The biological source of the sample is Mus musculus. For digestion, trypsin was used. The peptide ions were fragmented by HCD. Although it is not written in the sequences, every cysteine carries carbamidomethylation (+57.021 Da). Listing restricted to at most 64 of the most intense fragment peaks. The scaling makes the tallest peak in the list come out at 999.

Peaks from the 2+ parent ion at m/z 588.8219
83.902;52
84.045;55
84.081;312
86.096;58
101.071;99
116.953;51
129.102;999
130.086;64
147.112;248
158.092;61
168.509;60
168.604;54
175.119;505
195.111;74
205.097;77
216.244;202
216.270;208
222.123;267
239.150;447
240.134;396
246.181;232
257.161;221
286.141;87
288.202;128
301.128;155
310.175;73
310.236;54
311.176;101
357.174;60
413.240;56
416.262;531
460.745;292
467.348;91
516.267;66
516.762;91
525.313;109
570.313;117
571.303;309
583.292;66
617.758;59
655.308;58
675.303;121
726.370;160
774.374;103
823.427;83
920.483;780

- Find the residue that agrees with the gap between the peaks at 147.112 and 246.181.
  The match is valine (V): gap 99.069, residue mass 99.068.

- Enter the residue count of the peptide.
  The peptide is 10 residues long.

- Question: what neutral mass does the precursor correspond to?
  1175.629 Da, i.e. (m/z − 1.00728) × 2.

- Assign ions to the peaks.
  147.112 [y1], 246.181 [y2], 823.427 [y7], 920.483 [y8], 460.745 [y8++], 257.161 [b2], 129.102 [y1-H2O], 130.086 [y1-NH3], 239.150 [b2-H2O], 240.134 [b2-NH3], 570.313 [b5-H2O], 571.303 [b5-NH3], 195.111 [PP internal], 84.045 [immonium E-H2O], 84.081 [immonium K-NH3], 101.071 [immonium Q]

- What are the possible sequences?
  KQPPHDVEVK
Match confidence: near certain

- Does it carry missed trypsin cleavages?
  Number missed: 1, directly after K1.

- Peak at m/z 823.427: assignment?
  It is y7 at m/z 823.427: the last 7 residues (PHDVEVK), charge 1+.